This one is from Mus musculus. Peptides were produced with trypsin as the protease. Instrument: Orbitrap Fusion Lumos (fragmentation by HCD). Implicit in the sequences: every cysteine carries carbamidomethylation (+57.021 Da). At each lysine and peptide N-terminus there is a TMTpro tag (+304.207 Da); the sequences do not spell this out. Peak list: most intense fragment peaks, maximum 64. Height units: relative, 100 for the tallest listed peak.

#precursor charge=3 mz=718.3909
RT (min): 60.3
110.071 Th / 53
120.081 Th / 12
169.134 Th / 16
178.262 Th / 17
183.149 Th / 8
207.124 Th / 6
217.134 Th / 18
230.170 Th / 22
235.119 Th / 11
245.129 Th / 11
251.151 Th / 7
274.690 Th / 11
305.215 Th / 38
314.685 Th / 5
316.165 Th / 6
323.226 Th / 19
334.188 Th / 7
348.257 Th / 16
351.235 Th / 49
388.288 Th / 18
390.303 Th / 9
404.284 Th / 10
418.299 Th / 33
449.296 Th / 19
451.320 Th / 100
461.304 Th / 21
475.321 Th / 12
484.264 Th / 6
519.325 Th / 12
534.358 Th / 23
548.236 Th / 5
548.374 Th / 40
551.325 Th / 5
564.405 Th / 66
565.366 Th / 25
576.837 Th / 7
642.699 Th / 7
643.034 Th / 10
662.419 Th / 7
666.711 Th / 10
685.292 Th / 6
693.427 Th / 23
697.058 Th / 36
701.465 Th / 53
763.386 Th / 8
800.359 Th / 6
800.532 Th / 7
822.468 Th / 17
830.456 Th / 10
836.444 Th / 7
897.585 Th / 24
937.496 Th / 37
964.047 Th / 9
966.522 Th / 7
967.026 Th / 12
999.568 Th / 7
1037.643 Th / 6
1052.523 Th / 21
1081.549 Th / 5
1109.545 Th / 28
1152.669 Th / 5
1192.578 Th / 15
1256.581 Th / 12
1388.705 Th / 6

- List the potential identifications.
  {"LFQEDN[Deamidated]GM[Oxidation]PVHLK": "99%"}

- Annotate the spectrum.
    110.07 immonium H
  120.08 immonium F
  251.15 int(HL)
  305.22 whole tag
  334.19 int(PVH)
  351.24 y3^2
  390.30 a1
  418.30 b1
  449.30 y5^2
  451.32 y1
  519.33 y7-CH4SO^2
  551.33 y7^2
  564.41 y2
  565.37 b2
  693.43 b3
  697.06 p-CH4SO^3
  701.47 y3
  800.53 y4
  822.47 b4
  897.59 y5
  937.50 b5
  1037.64 y7-CH4SO
  1052.52 b6
  1081.55 a7
  1109.55 b7
  1152.67 y8-CH4SO
  1192.58 b8-CH4SO
  1256.58 b8
  1388.71 b10-CH4SO

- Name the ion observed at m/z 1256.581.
  m/z: 1256.581 | Ion: b8 | Description: the first 8 residues (LFQEDNGM), charge 1+

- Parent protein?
  Cytochrome c oxidase subunit 7A2, mitochondrial (Cox7a2, P48771), residues 34 to 46.